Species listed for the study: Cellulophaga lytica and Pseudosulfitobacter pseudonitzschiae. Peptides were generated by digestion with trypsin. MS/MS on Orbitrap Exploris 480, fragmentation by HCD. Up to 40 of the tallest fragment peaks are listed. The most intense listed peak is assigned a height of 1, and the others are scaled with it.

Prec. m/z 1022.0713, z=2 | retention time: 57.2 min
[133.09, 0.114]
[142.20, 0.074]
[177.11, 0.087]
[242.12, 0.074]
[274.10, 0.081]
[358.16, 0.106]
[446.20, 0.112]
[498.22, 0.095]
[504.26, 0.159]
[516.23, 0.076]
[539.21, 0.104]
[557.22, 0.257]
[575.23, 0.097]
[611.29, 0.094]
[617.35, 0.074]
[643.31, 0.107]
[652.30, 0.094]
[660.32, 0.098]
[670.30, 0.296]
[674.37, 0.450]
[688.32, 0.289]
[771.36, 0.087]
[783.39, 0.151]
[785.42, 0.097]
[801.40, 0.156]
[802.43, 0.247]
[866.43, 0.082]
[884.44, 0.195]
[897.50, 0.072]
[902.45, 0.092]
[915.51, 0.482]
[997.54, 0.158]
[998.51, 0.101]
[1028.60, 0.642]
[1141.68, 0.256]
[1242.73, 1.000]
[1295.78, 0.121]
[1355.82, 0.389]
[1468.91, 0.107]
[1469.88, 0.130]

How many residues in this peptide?
19 residues in total.

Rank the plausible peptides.
1. TASADELITLILQGIEEVK	very high, 99%

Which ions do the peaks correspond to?
242.12 is b3-H2O; 274.10 is int. SAD; 358.16 is int. DEL; 446.20 is b5; 504.26 is y4; 557.22 is b6-H2O; 575.23 is b6; 617.35 is y5; 660.32 is a7; 670.30 is b7-H2O; 674.37 is y6; 688.32 is b7; 783.39 is b8-H2O; 785.42 is y7-NH3; 801.40 is b8; 802.43 is y7; 884.44 is b9-H2O; 897.50 is y8-H2O; 902.45 is b9; 915.51 is y8; 1028.60 is y9; 1141.68 is y10; 1242.73 is y11; 1355.82 is y12; 1468.91 is y13

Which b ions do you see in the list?
b5, b6, b7, b8 and b9.